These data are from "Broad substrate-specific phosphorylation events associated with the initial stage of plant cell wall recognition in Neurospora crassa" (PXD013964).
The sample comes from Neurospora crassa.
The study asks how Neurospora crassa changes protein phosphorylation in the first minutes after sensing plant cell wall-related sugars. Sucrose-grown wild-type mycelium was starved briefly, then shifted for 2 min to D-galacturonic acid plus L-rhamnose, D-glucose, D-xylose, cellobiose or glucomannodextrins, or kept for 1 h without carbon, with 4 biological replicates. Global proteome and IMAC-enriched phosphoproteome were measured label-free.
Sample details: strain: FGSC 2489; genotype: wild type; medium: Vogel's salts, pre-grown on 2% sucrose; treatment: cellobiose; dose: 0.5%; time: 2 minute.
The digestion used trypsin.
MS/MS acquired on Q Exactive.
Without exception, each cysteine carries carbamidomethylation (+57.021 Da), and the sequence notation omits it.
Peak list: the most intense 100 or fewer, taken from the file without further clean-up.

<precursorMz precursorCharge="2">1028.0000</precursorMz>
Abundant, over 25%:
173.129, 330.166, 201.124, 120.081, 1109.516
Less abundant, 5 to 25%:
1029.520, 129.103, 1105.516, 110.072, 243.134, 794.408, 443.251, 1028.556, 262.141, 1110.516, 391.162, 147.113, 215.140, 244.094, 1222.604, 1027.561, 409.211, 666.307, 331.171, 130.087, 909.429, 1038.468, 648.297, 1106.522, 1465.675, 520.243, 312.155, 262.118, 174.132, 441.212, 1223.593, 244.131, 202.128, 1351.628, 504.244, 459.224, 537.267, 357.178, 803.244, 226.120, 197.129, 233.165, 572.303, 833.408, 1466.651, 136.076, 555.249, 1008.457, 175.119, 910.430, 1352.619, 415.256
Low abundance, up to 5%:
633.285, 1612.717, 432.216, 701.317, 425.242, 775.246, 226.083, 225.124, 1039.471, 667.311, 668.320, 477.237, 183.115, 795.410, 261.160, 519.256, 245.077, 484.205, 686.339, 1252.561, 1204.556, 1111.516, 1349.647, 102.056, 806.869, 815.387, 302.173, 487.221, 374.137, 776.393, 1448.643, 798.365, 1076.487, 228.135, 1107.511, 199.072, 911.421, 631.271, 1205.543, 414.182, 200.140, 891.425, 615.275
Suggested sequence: SIELFNEIAEDKEQFDK (confidence 0.99)
Chemical formula: C91H139N21O33 | Error: +0.5 ppm | Backbone bonds with an ion: 15 of 16 | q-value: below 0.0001 | Protein: Heat shock protein 80 (hsp80, Q1K7L5) | Residues: 396-412 | Neutral mass: 2053.985 Da
Matched peaks: 147.113 [y1] | 262.141 [y2] | 409.211 [y3] | 537.267 [y4] | 666.307 [y5] | 794.408 [y6] | 909.429 [y7] | 1038.468 [y8] | 1109.516 [y9] | 555.249 [y9++] | 1222.604 [y10] | 1351.628 [y11] | 1465.675 [y12] | 1612.717 [y13] | 806.869 [y13++] | 201.124 [b2] | 330.166 [b3] | 443.251 [b4] | 833.408 [b7] | 129.103 [y1-H2O] | 130.087 [y1-NH3] | 244.131 [y2-H2O] | 519.256 [y4-H2O] | 520.243 [y4-NH3] | 648.297 [y5-H2O] | 776.393 [y6-H2O] | 891.425 [y7-H2O] | 1448.643 [y12-NH3] | 798.365 [y13-NH3++] | 183.115 [b2-H2O] | 312.155 [b3-H2O] | 425.242 [b4-H2O] | 572.303 [b5-H2O] | 686.339 [b6-H2O] | 815.387 [b7-H2O] | 173.129 [a2] | 302.173 [a3] | 415.256 [a4] | 215.140 [internal IE-CO] | 225.124 [internal IE-H2O] | 226.083 [internal NE-H2O] | 233.165 [internal LF-CO] | 243.134 [internal IE] | 244.094 [internal NE] | 245.077 [internal ED] | 261.160 [internal LF] | 262.118 [internal FN] | 357.178 [internal NEI] | 391.162 [internal FNE] | 504.244 [internal ELFN] | 102.056 [imm(E)] | 120.081 [imm(F)] | 174.132 [a2 isotope] | 202.128 [b2 isotope] | 331.171 [b3 isotope] | 667.311 [y5 isotope] | 795.410 [y6 isotope] | 910.430 [y7 isotope] | 1039.471 [y8 isotope] | 1110.516 [y9 isotope] | 1111.516 [y9 2nd isotope]